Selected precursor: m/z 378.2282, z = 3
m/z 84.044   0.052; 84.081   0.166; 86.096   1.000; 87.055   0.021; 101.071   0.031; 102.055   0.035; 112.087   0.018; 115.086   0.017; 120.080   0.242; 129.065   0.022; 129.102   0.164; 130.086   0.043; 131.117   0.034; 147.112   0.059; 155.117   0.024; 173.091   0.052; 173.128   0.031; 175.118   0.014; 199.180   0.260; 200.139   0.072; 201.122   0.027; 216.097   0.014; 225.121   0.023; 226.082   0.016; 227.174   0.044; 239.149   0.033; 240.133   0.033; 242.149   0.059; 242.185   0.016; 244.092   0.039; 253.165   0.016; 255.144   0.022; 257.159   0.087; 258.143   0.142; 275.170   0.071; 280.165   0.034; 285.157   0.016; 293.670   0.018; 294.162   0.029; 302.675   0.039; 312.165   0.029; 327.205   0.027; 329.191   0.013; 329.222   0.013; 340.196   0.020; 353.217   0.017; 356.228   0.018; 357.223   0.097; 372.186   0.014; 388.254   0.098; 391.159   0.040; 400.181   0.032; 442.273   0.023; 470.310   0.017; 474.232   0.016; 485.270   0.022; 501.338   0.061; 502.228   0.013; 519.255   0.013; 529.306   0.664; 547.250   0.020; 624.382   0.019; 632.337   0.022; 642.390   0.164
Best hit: LKNEFLIQK
Estimated probability: 0.99
Precursor error: -2.1 ppm
Share of listed intensity explained: 53%
Backbone bonds with an ion: 7 of 8
Species: Mytilus edulis
Observed mass: 1131.663 Da
Residues the ladder does not order: L1-K2
Fragment annotation:
m/z 84.044   0.052 imm E-H2O; 84.081   0.166 imm K-NH3; 86.096   1.000 imm L/I; 87.055   0.021 imm N; 101.071   0.031 imm Q; 102.055   0.035 imm E; 112.087   0.018 ?; 115.086   0.017 ?; 120.080   0.242 imm F; 129.065   0.022 ?; 129.102   0.164 y1-H2O; 130.086   0.043 y1-NH3; 131.117   0.034 ?; 147.112   0.059 y1; 155.117   0.024 ?; 173.091   0.052 ?; 173.128   0.031 ?; 175.118   0.014 ?; 199.180   0.260 ?; 200.139   0.072 ?; 201.122   0.027 ?; 216.097   0.014 ?; 225.121   0.023 ?; 226.082   0.016 ?; 227.174   0.044 ?; 239.149   0.033 ?; 240.133   0.033 ?; 242.149   0.059 ?; 242.185   0.016 b2; 244.092   0.039 ?; 253.165   0.016 ?; 255.144   0.022 ?; 257.159   0.087 y2-H2O; 258.143   0.142 y2-NH3; 275.170   0.071 y2; 280.165   0.034 ?; 285.157   0.016 ?; 293.670   0.018 ?; 294.162   0.029 ?; 302.675   0.039 ?; 312.165   0.029 ?; 327.205   0.027 ?; 329.191   0.013 ?; 329.222   0.013 ?; 340.196   0.020 ?; 353.217   0.017 ?; 356.228   0.018 b3; 357.223   0.097 ?; 372.186   0.014 KNE internal; 388.254   0.098 y3; 391.159   0.040 NEF internal; 400.181   0.032 ?; 442.273   0.023 ?; 470.310   0.017 ?; 474.232   0.016 ?; 485.270   0.022 b4; 501.338   0.061 y4; 502.228   0.013 ?; 519.255   0.013 KNEF internal; 529.306   0.664 ?; 547.250   0.020 ?; 624.382   0.019 ?; 632.337   0.022 b5; 642.390   0.164 ?

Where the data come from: The analysed material came from Mytilus edulis. Experimental condition: material: digestive gland mitochondria; extract: phosphoprotein enrichment; treatment: hypoxia-reoxygenation (10 min anoxia, 15 min reoxygenation). Proteins were digested with trypsin. The instrument was Q Exactive.